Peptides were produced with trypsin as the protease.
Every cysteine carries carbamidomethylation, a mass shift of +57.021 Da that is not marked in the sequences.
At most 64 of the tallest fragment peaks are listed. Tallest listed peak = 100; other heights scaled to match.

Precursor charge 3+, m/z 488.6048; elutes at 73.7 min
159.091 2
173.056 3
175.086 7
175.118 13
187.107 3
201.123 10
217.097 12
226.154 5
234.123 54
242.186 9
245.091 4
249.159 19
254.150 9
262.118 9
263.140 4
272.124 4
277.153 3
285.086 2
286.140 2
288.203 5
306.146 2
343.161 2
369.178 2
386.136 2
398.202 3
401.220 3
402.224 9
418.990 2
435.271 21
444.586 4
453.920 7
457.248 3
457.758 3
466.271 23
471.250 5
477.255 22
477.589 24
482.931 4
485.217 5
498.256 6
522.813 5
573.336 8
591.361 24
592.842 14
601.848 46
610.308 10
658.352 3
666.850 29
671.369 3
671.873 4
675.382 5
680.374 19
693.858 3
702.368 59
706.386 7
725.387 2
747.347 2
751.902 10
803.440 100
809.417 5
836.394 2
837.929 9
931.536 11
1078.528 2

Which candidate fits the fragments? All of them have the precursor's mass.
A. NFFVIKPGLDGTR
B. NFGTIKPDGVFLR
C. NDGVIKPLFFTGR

NFGTIKPDGVFLR (B). Series b and y, matched ions: 4 for A, 14 for B and 2 for C.

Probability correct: 99%
Matched peaks:
  175.118 y1
  288.203 y2
  435.271 y3
  591.361 y5
  706.386 y6
  803.440 y7
  402.224 y7++
  931.536 y8
  466.271 y8++
  522.813 y9++
  573.336 y10++
  601.848 y11++
  675.382 y12++
  262.118 b2
  457.758 y8-NH3++
  592.842 y11-H2O++
  245.091 b2-NH3
  234.123 a2
  482.931 parent-NH3+++
  173.056 internal DG
  226.154 internal KP
  242.186 internal IK
  272.124 internal DGV
  306.146 internal FGT
  369.178 internal PDGV
  398.202 internal KPDG